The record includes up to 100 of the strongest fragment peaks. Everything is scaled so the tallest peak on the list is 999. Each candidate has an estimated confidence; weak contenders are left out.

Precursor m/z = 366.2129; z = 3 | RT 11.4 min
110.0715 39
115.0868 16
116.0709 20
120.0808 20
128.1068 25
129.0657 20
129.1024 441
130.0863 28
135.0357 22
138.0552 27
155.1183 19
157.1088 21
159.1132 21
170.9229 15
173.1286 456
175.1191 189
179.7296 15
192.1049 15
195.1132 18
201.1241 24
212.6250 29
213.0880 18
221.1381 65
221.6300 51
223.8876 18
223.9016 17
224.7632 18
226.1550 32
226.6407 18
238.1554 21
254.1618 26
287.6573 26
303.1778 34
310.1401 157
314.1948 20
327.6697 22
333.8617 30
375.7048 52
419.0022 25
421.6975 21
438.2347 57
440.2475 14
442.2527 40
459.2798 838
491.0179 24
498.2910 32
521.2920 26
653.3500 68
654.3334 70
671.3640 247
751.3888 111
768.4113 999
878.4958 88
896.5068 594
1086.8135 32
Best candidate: TVKPPDQRR
Assignment confidence: 99%
Alternatives: none found
Molecular formula: C46H81N17O14; Calculated mass: 1095.6149 Da; Backbone bonds with an ion: 7 of 8; Source protein: Pleckstrin homology domain-containing family A member 7 (PLEKHA7, Q6IQ23); Protein positions: 595-603; Taxon: Homo sapiens
Fragment assignments: 768.41 = y6, 459.28 = y3, 896.51 = y7, 173.13 = a2, 671.36 = y5, 175.12 = y1, 310.14 = internal PPD, 751.39 = y6-NH3, 878.50 = y7-H2O, 654.33 = y5-NH3, 653.35 = y5-H2O, 438.23 = internal KPPD, 375.70 = y6-H2O++, 221.63 = y3-NH3++, 442.25 = y3-NH3, 226.16 = internal KP, 498.29 = y8++, 287.66 = y4++, 201.12 = b2, 327.67 = y5-NH3++, 157.11 = y1-H2O, 314.19 = y2-NH3, 195.11 = internal PP, 213.09 = internal PD, 440.25 = y7-NH3++

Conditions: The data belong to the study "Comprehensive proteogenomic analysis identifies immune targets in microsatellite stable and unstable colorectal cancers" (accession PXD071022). The sample is from Homo sapiens. The sample: material: primary tumor tissue (colon); clinical group: colorectal adenocarcinoma; extract: HLA class I peptides (W6/32 immunoprecipitation). Enzyme field: none; sample not digested. The peptides were measured on Orbitrap Ascend.